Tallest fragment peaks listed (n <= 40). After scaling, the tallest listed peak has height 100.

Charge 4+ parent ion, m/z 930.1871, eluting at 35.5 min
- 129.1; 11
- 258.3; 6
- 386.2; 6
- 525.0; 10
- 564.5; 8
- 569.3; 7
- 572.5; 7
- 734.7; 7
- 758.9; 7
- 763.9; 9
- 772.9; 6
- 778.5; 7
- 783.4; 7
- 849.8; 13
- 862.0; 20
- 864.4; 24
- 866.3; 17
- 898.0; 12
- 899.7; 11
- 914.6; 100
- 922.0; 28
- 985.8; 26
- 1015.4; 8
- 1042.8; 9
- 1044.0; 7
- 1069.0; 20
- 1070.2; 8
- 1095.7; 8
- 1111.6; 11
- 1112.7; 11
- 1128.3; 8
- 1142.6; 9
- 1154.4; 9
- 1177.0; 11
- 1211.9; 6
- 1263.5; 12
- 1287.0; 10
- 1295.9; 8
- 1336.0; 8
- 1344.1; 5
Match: KEKEEEELLPESERPEMLSEQEHM[Oxidation]SISGSSAR
Estimated probability: 0.80
Other candidates: KEKEEEELLPESERPEM[Oxidation]LSEQEHMSISGSSAR [0.10]
These differ only in where the modification sits.
Peak identities (first sequence):
* 763.9 = y8
* 525.0 = y10^2+
* 1295.9 = y23^2+
* 1111.6 = y29^3+
* 1154.4 = y30^3+
* 386.2 = b3
* 1015.4 = b8
* 1128.3 = b9
* 564.5 = b9^2+
* 1042.8 = b17^2+
* 1142.6 = b19^2+
* 1336.0 = b22^2+
* 864.4 = b14^2+ or y23^3+
* 1287.0 = y23-NH3^2+ or y23-H2O^2+

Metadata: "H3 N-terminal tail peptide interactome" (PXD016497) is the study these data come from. Organism: Xenopus laevis. Recorded for this sample: material: egg extract; extract: biotinylated H3.3 N-terminal tail peptide pull-down, streptavidin beads. The digestion used trypsin. Fragmentation by HCD; spectra measured on Orbitrap Fusion. The fragment scans are low resolution (about ±0.5 m/z).